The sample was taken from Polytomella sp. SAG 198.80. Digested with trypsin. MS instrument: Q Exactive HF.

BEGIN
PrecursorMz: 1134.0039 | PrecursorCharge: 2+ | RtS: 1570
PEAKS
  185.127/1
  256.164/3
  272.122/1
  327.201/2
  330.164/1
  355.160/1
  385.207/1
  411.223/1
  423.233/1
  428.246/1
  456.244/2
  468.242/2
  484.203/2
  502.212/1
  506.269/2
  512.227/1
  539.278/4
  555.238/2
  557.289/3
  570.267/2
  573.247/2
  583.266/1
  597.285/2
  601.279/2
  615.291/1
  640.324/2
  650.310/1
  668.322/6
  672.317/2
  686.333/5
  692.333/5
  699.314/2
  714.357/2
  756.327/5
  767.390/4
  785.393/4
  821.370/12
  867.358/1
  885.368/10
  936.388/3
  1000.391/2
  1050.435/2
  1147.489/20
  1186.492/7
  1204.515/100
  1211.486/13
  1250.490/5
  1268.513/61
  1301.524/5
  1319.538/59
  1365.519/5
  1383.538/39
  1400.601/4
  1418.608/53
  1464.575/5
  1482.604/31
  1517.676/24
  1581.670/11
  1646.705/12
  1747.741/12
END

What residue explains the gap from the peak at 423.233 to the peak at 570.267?
The residue matching the gap of 147.034 is methionine (M) with oxidation, residue mass 147.035.

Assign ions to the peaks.
m/z 423.233: y3 +FTR
m/z 570.267: y4 +M(+15.99)
m/z 699.314: y5 +E
m/z 756.327: y6 +G
m/z 885.368: y7 +E
m/z 1000.391: y8 +D
m/z 1211.486: y10 +PN
m/z 1268.513: y11 +G
m/z 1383.538: y12 +D
m/z 1482.604: y13 +V
m/z 1581.670: y14 +V
m/z 185.127: b2 +AL
m/z 256.164: b3 +A
m/z 327.201: b4 +A
m/z 456.244: b5 +E
m/z 557.289: b6 +T
m/z 686.333: b7 +E
m/z 785.393: b8 +V
m/z 506.269: y4-CH4SO
m/z 692.333: y6-CH4SO
m/z 821.370: y7-CH4SO
m/z 867.358: y7-H2O
m/z 1050.435: y9-CH4SO
m/z 1147.489: y10-CH4SO
m/z 1204.515: y11-CH4SO
m/z 1250.490: y11-H2O
m/z 1319.538: y12-CH4SO
m/z 1365.519: y12-H2O
m/z 1418.608: y13-CH4SO
m/z 1517.676: y14-CH4SO
m/z 539.278: b6-H2O
m/z 668.322: b7-H2O
m/z 767.390: b8-H2O
m/z 428.246: a5
m/z 272.122: int. AAE
m/z 330.164: int. TEV
m/z 385.207: int. LAAE

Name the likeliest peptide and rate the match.
ALAAETEVVDGPNDEGEM(+15.99)FTR (confidence 99%)

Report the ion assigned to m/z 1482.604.
The peak at m/z 1482.604 comes from y13, that is, the last 13 residues (VDGPNDEGEMFTR), charge 1+.